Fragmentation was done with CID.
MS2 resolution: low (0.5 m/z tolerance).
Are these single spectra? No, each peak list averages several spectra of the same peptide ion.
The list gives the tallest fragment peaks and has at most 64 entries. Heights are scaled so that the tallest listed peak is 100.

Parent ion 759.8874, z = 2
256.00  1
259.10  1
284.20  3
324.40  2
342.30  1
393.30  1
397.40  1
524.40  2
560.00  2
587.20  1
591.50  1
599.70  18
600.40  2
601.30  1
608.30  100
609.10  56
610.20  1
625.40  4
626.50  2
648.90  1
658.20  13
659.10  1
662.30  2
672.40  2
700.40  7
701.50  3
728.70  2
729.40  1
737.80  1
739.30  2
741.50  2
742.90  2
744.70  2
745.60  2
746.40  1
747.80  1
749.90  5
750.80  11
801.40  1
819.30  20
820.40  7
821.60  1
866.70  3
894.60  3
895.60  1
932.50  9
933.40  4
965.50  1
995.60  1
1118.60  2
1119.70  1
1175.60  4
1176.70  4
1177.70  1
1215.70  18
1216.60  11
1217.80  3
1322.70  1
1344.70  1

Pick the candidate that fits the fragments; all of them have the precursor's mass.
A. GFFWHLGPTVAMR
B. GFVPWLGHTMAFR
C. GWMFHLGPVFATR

The answer is B, GFVPWLGHTMAFR.

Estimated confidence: firm
Peak labels: y3 393.30, y4 524.40, y9++ 560.00, y10-H2O++ or b11++ 599.70, y10++ or y5-NH3 608.30, y5 625.40, y5 isotope 626.50, y11++ 658.20, b6 700.40, b6 isotope 701.50, precursor-H2O++ 750.80, y7 819.30, y7 isotope 820.40, b8 894.60, b8 isotope 895.60, y8 932.50, y8 isotope 933.40, b9 995.60, y9 1118.60, y9 isotope 1119.70, y10 1215.70, y10 isotope 1216.60, b12 1344.70